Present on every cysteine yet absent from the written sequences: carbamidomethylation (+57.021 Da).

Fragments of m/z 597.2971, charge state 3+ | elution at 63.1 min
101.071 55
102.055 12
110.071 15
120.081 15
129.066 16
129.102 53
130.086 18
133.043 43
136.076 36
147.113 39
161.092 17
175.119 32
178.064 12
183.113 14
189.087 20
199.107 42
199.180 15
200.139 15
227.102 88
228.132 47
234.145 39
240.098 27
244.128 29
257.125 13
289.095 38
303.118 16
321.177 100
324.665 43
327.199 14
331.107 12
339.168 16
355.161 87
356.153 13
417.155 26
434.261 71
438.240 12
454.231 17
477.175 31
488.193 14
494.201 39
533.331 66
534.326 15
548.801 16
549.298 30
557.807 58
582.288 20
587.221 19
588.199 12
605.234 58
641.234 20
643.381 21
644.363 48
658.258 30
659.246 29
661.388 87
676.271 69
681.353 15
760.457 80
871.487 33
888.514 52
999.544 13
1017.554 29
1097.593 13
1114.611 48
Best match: TSCQQAPEQVQVLSSK, confident, 99%
PTMs: only the fixed ones; Precursor error: +1.0 ppm; Source protein: Cholinephosphotransferase 1 (Chpt1, D3YU39); Species: Mus musculus; Precursor neutral mass: 1788.869 Da
Peaks accounted for: 101.07: Imm-Q, 102.06: Imm-E, 129.10: y1-H2O, 130.09: y1-NH3, 133.04: Imm-C(cam), 147.11: y1, 161.09: y3++, 189.09: b2, 199.11: int PE-CO, 200.14: int QV-CO, 227.10: int PE, 228.13: int QV, 234.15: y2, 257.13: int QQ, 289.10: int CQ, 321.18: y3, 331.11: b3-H2O, 355.16: int PEQ, 417.16: int CQQ, 434.26: y4, 454.23: int PEQV, 477.18: b4, 488.19: int CQQA, 533.33: y5, 548.80: y10-H2O++, 549.30: y10-NH3++, 557.81: y10++, 582.29: int PEQVQ, 587.22: b5-H2O, 605.23: b5, 643.38: y6-H2O, 644.36: y6-NH3, 658.26: b6-H2O, 659.25: b6-NH3, 661.39: y6, 676.27: b6, 681.35: int PEQVQV, 760.46: y7, 871.49: y8-NH3, 888.51: y8, 999.54: y9-H2O, 1017.55: y9, 1097.59: y10-NH3, 1114.61: y10

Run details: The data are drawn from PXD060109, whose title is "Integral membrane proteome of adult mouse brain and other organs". This sample is of Mus musculus origin. Conditions of this sample: genotype: wild type; material: kidney; extract: integral membrane fraction (carbonate-extracted); time: adult. Protein cleavage by trypsin.